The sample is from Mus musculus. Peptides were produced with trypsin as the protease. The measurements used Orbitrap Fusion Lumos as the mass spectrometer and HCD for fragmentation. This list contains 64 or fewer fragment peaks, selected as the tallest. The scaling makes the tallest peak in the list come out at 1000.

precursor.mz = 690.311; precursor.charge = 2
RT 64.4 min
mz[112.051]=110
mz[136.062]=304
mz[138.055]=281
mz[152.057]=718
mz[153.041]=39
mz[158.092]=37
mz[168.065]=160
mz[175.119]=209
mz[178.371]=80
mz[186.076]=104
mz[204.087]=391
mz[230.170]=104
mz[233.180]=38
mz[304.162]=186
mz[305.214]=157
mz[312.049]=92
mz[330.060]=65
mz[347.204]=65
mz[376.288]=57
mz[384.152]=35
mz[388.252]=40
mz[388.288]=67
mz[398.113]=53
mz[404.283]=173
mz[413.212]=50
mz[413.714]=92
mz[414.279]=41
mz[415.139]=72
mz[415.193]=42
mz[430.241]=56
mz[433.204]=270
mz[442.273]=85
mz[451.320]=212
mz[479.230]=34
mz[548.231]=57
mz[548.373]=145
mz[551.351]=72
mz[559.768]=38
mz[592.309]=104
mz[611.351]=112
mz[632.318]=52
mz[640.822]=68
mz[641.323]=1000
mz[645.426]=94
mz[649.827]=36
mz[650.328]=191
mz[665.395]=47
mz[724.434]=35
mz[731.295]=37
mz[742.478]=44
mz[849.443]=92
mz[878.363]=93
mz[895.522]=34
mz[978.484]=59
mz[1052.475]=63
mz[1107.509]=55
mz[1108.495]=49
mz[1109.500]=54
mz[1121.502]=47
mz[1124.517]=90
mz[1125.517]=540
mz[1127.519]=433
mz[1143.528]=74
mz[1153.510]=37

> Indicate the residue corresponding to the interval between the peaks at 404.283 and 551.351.
For a gap of 147.068, the match is phenylalanine (F), with residue mass 147.068.

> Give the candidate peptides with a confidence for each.
[TMTpro]-VFNS[Phospho]DEER
Chance of being right: 0.99
Other contenders: none in contention

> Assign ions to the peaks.
  158.09 y1-NH3
  175.12 y1
  304.16 y2
  305.21 tag ion
  376.29 a1
  404.28 b1
  415.14 y6++
  415.19 y3-H2O
  433.20 y3
  548.23 y4
  551.35 b2
  641.32 prec-H3PO4++
  665.40 b3
  731.30 y6-H3PO4
  849.44 b5-H3PO4
  878.36 y7-H3PO4
  978.48 b6-H3PO4